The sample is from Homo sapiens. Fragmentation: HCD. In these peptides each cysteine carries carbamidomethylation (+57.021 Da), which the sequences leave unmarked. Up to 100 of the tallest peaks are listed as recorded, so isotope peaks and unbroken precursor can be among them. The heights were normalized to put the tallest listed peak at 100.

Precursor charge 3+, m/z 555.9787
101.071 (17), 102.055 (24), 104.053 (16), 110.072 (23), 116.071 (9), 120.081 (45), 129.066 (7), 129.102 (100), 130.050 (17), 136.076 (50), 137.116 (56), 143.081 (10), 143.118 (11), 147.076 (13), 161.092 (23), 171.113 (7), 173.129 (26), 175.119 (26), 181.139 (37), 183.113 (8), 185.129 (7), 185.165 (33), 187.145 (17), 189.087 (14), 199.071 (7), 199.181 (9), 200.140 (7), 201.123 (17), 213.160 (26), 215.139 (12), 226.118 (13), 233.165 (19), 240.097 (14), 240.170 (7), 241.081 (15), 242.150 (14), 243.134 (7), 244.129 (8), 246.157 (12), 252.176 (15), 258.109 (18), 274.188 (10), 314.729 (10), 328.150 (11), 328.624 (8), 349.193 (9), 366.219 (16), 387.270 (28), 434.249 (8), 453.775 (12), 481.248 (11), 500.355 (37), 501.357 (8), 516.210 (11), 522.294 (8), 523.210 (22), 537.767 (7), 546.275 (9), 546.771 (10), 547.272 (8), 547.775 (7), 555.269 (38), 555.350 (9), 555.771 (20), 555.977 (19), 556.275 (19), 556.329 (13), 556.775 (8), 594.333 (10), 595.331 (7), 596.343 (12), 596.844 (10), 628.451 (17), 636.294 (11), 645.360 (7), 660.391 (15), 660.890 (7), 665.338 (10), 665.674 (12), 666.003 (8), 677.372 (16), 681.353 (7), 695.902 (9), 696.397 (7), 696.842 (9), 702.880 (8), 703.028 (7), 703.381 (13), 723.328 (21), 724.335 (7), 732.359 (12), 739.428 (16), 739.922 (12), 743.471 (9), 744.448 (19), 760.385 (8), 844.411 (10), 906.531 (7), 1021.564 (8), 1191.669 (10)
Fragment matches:
ion	m/z
Imm-Y	136.076
a2	161.092
y1	175.119
b2	189.087
b3-H2O	258.109
y2	274.188
y5++	314.729
y3	387.270
y7++	453.775
y4	500.355
y4 isotope	501.357
y14+++	522.294
prec+++	555.977
y10++	596.343
y10++ isotope	596.844
y5	628.451
b7	645.360
y11++	660.391
y11++ isotope	660.890
y12++	695.902
y13++	739.428
y13++ isotope	739.922
y6	743.471
b8	760.385
y7	906.531
y8	1021.564
y10	1191.669
Top candidate: TSSAKGIDYDKLIVR (prob. 0.99)
Chemical formula: C73H124N20O24
Bond coverage: 13 of 14
Taxon: Homo sapiens
Neutral mass: 1664.914 Da
Order taken from the database: G6-I7